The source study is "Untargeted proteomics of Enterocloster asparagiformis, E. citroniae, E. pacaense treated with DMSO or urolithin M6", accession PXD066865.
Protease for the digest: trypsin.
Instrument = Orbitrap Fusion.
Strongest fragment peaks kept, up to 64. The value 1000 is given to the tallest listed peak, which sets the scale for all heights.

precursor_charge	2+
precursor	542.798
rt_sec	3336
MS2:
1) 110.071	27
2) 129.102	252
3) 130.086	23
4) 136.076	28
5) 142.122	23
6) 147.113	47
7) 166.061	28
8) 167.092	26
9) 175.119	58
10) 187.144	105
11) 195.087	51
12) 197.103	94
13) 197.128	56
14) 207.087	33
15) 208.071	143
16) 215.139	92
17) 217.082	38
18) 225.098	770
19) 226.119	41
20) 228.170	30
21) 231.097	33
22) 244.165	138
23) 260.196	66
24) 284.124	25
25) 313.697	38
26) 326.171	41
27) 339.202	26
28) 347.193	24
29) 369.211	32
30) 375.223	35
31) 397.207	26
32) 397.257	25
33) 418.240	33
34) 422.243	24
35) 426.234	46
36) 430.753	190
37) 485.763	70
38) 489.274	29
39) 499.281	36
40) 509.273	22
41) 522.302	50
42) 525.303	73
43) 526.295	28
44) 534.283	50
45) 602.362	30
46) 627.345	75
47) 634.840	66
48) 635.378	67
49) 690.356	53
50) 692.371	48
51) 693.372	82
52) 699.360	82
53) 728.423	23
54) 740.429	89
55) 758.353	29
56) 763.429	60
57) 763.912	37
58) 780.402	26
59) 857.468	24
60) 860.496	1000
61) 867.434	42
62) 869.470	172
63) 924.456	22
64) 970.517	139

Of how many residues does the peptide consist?
The peptide is 9 residues long.

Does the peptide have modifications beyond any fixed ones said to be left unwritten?
No modification to report.

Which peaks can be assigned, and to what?
mz,ion
110.071,immonium H
136.076,immonium Y
175.119,y1
197.103,a2
207.087,b2-H2O
225.098,b2
226.119,int. PQ
339.202,int. PQI
422.243,y7-NH3(2+)
430.753,y7(2+)
499.281,y8(2+)
522.302,y4
534.283,prec-NH3(2+)
860.496,y7

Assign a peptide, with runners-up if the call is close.
1. SHPQILAYR | 99%
Further peaks fit a co-eluting peptide: ITELTEHLK/2 at m/z 542.31, with y1 147.113, b2 215.139, y2 260.196, y3 397.257, y4 526.295, y5 627.345, y6 740.429, y7 869.470, y8 970.517